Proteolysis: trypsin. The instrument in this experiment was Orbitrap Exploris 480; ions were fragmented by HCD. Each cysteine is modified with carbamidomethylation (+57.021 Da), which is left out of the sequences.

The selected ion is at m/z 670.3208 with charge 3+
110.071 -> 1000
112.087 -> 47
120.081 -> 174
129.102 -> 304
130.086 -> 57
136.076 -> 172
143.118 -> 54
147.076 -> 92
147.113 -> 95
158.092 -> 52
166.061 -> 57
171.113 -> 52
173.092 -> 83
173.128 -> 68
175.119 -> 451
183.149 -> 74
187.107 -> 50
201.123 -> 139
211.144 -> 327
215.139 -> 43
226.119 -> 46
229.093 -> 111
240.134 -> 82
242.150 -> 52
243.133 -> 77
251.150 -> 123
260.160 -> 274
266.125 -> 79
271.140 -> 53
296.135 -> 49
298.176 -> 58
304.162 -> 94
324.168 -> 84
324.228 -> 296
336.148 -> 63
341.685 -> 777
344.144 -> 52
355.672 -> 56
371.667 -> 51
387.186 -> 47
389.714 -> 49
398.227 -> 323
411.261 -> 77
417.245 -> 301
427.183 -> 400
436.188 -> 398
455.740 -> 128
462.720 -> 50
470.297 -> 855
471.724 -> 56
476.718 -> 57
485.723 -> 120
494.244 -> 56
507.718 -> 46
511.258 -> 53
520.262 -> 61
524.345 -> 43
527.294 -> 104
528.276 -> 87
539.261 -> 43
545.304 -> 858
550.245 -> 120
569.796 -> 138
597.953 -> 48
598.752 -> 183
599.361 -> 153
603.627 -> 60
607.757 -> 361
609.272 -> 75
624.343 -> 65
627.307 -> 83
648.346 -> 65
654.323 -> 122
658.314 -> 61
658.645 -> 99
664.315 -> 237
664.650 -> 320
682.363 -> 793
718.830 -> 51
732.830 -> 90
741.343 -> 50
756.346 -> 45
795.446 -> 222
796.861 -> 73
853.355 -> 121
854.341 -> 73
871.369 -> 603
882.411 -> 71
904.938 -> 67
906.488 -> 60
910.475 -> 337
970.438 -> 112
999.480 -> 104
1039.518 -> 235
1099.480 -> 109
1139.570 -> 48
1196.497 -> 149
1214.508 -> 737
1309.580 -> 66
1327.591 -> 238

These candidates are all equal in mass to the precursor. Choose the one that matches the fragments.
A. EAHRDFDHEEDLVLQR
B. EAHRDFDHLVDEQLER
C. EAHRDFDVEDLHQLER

C.

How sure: 99%
Peak identities:
110.071,immonium H
112.087,immonium R-NH3
120.081,immonium F
158.092,y1-NH3
173.092,a2
175.119,y1
215.139,int LE-CO
242.150,int QL
243.133,int LE
251.150,int LH
266.125,int HQ
296.135,b5-H2O^2+
304.162,y2
341.685,y5^2+
344.144,int DVE
389.714,y6-NH3^2+
398.227,y6^2+
417.245,y3
427.183,b7-H2O^2+
436.188,b7^2+
455.740,y7^2+
476.718,b8-H2O^2+
485.723,b8^2+
494.244,b4
511.258,y8-H2O^2+
520.262,y8^2+
527.294,y4-H2O
528.276,y4-NH3
545.304,y4
550.245,b9^2+
569.796,y9^2+
598.752,b10-H2O^2+
603.627,y14^3+
607.757,b10^2+
609.272,b5
627.307,y10^2+
664.315,parent-H2O^3+
664.650,parent-NH3^3+
682.363,y5
732.830,b12^2+
756.346,b6
795.446,y6
796.861,b13^2+
853.355,b7-H2O
854.341,b7-NH3
871.369,b7
904.938,y14^2+
910.475,y7
970.438,b8
1039.518,y8
1099.480,b9
1196.497,b10-H2O
1214.508,b10
1309.580,b11-H2O
1327.591,b11